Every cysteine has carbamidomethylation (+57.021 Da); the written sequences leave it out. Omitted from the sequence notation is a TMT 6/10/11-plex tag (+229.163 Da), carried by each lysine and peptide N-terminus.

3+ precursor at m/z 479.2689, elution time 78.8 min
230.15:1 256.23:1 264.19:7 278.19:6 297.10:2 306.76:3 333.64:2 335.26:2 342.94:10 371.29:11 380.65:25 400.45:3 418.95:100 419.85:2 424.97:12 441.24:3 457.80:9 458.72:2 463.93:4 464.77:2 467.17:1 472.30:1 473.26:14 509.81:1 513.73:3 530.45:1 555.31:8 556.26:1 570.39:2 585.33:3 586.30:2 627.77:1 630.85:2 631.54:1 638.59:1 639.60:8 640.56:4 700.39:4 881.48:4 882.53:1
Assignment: STHGGKIDY, probable
Calculated mass: 1434.7873 Da
Bond coverage: 6 of 8
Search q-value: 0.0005
Peptide ends: one end was not made by the enzyme
Residues whose order the peaks leave open: S1-H3
Marked peaks: 278.19 b3++ | 306.76 b4++ | 335.26 b5++ | 342.94 b6+++ | 380.65 b7+++ | 418.95 b8+++ | 441.24 y6++ | 473.26 parent-H2O+++ | 513.73 b6++ | 555.31 b3 | 556.26 b3 isotope | 881.48 y6 | 882.53 y6 isotope

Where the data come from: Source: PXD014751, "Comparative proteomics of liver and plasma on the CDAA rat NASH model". The sample was taken from Rattus norvegicus. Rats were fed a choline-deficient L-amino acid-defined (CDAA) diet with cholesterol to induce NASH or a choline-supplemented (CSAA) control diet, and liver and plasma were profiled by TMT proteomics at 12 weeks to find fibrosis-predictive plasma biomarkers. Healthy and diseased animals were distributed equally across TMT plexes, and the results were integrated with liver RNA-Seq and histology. Recorded for this sample: strain: Han Wistar (RjHan:WI); time: 12 weeks on diet; diet: CDAA and CSAA animals mixed in one TMT plex. Protease: trypsin. Spectra were recorded on Orbitrap Fusion Lumos using CID fragmentation. Low-resolution MS/MS; allow 0.5 m/z on fragment masses.